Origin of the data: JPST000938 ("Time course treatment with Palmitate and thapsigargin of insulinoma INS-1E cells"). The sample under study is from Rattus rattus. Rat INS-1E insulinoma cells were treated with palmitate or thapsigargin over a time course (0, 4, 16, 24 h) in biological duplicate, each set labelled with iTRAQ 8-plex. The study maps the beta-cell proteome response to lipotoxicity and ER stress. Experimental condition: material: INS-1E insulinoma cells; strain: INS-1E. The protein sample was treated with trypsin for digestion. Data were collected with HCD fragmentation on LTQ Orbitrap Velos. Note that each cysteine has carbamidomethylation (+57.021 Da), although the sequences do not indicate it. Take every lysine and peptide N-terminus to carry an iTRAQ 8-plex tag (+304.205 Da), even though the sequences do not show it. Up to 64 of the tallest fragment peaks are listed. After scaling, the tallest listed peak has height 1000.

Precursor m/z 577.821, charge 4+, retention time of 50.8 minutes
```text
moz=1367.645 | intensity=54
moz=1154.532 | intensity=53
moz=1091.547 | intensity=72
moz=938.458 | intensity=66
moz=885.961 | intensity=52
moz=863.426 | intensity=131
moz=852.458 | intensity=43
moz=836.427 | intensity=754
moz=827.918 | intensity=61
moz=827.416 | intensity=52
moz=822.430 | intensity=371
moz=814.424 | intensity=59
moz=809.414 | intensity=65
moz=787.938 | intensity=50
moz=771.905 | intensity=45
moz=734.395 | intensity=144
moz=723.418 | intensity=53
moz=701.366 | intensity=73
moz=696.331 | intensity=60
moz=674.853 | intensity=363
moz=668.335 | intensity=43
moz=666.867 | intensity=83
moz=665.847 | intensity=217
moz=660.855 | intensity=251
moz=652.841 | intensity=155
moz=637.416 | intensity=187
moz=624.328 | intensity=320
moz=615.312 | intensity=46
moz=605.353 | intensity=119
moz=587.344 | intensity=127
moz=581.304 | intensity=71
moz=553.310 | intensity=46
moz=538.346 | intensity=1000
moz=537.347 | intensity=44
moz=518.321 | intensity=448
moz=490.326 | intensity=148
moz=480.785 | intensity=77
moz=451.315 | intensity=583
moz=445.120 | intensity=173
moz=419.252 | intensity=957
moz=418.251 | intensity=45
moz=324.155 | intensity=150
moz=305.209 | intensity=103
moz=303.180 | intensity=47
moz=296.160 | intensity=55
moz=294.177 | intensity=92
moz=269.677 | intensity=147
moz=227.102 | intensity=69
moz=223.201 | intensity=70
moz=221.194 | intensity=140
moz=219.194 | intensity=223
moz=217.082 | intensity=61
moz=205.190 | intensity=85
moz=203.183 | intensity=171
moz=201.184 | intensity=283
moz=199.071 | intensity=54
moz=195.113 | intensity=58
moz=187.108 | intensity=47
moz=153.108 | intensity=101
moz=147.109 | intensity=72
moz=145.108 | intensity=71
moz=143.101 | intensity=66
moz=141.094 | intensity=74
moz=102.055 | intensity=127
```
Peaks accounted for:
451.315 → y1
538.346 → y2
269.677 → y2^2
637.416 → y3
480.785 → y6^2
666.867 → y9^2
723.418 → y10^2
787.938 → y11^2
852.458 → y12^2
419.252 → b1
518.321 → b2
605.353 → b3
734.395 → b4
863.426 → b5
1091.547 → b7
624.328 → b8^2
674.853 → b9^2
771.905 → b11^2
836.427 → b12^2
885.961 → b13^2
587.344 → b3-H2O
665.847 → b9-H2O^2
827.416 → b12-H2O^2
827.918 → b12-NH3^2
490.326 → a2
187.108 → int(VS)
195.113 → int(PP)
199.071 → int(SE-H2O)
217.082 → int(SE)
227.102 → int(PE)
296.160 → int(TPP)
324.155 → int(PPE)
102.055 → imm. E
305.209 → cleaved tag
Best hit: NVSEELDRTPPEVSK 99%
Elemental formula: C85[13C]14H166N26[15N]2O34 | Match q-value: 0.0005 | Measured neutral mass: 2307.255 Da